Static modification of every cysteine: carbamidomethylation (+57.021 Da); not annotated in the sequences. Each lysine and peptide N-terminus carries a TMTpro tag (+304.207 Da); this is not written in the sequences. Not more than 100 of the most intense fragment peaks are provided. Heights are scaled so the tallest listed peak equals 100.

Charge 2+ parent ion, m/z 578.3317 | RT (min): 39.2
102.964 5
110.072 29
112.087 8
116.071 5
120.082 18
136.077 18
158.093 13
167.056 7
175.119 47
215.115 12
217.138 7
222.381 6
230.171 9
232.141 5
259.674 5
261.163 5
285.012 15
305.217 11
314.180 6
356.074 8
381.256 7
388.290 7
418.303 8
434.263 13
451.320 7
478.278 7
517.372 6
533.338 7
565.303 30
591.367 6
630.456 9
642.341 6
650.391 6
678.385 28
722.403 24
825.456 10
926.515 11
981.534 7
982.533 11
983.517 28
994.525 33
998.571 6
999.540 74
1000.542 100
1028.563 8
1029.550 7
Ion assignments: 175.119 [y1], 232.141 [y2], 478.278 [y4], 591.367 [y5], 722.403 [y6], 434.263 [b1], 565.303 [b2], 678.385 [b3], 825.456 [b4], 981.534 [b6], 158.093 [y1-NH3], 215.115 [y2-NH3], 314.180 [y3-NH3], 650.391 [a3], 112.087 [imm. R-NH3], 120.082 [imm. F], 305.217 [tag ion]
Proposed sequence: EMIFVGR
Estimated confidence: 0.99
Mass error: +4.0 ppm
Bonds covered: 6 of 6
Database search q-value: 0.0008
Organism: Mus musculus
Observed mass: 1154.649 Da

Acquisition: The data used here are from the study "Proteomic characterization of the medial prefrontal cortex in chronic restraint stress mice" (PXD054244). Sample: Mus musculus. Recorded for this sample: material: medial prefrontal cortex. Cleaved with trypsin. MS instrument: Orbitrap Fusion Lumos.